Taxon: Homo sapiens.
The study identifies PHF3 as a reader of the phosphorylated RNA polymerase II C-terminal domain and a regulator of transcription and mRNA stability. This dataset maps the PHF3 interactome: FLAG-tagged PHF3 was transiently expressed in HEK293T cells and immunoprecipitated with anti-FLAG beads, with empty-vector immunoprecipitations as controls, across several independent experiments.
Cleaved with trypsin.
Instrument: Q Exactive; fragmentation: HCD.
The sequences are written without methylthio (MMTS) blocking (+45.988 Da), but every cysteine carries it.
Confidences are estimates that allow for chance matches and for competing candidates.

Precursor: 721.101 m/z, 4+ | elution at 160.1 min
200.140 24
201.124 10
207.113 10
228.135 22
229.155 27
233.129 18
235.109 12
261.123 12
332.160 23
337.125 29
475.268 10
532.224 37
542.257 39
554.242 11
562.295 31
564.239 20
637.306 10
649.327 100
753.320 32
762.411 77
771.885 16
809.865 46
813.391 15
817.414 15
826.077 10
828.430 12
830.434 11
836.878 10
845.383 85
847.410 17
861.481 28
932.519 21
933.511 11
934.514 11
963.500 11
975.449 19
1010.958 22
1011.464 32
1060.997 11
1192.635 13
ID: none found